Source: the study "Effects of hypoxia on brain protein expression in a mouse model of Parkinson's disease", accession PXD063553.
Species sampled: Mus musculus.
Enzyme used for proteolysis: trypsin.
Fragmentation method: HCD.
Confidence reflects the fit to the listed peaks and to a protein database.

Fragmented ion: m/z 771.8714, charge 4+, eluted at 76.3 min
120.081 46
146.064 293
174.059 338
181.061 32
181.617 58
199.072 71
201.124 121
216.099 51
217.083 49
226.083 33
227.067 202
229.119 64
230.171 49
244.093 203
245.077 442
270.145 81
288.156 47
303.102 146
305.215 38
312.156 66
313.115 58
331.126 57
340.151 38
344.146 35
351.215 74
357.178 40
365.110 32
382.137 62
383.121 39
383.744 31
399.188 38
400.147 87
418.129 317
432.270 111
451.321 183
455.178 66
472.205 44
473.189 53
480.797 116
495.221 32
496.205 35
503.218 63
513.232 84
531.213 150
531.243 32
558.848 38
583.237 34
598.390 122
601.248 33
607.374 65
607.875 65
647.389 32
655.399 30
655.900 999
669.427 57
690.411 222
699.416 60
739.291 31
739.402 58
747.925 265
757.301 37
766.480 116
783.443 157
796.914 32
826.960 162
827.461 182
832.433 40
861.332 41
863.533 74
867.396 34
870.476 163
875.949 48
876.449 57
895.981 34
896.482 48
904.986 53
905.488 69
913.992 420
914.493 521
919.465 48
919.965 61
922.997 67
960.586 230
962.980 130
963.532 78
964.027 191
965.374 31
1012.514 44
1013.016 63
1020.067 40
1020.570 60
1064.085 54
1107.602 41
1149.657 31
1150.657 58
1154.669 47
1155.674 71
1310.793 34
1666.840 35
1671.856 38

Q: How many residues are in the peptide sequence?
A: Length: 25 residues.

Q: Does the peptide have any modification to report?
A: Yes, list acetylation on the N-terminus, phosphorylation on S16 and a TMTpro tag on K25.

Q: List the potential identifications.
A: [+42.0106]-MEDIDQSSLVSSSADS[+79.9663]PPRPPPAFK[+304.2071], confident

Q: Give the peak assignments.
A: 120.081 = F immonium, 146.064 = a1, 174.059 = b1, 201.124 = int(SL), 216.099 = int(QS), 217.083 = int(ED-CO), 227.067 = int(ED-H2O), 229.119 = int(DI), 244.093 = int(DQ), 245.077 = int(ED), 270.145 = int(SSL-H2O), 288.156 = int(SSL), 303.102 = b2, 305.215 = whole tag, 313.115 = int(DQS-H2O), 331.126 = int(DQS), 344.146 = int(DID), 351.215 = int(PPR), 357.178 = int(IDQ), 383.744 = y4^2+, 418.129 = b3, 432.270 = y5^2+, 451.321 = y1, 472.205 = int(DIDQ), 473.189 = int(EDID), 480.797 = y6^2+, 503.218 = a4, 531.213 = b4, 558.848 = y7^2+, 598.390 = y2, 607.374 = y8^2+, 607.875 = y8^2+ iso1, 647.389 = y9-NH3^2+, 655.900 = y9^2+, 669.427 = y3, 690.411 = y10-H3PO4^2+, 739.402 = y10^2+, 747.925 = y11-H3PO4^2+, 766.480 = y4, 783.443 = y12-H3PO4^2+, 796.914 = y11^2+, 826.960 = y13-H3PO4^2+, 827.461 = y13-H3PO4^2+ iso1, 832.433 = y12^2+, 861.332 = b7, 863.533 = y5, 870.476 = y14-H3PO4^2+, 875.949 = y13^2+, 876.449 = y13^2+ iso1, 913.992 = y15-H3PO4^2+, 914.493 = y15-H3PO4^2+ iso1, 919.465 = y14^2+, 919.965 = y14^2+ iso1, 960.586 = y6, 962.980 = y15^2+, 963.532 = y16-H3PO4^2+, 1012.514 = y16^2+, 1013.016 = y16^2+ iso1, 1020.067 = y17-H3PO4^2+, 1020.570 = y17-H3PO4^2+ iso1, 1310.793 = y9

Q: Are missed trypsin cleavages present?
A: The peptide contains none.

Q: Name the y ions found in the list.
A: y1, y2, y3, y4, y5, y6, y7, y8, y9, y10, y11, y12, y13, y14, y15 and y16.

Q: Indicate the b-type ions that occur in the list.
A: b1, b2, b3, b4 and b7.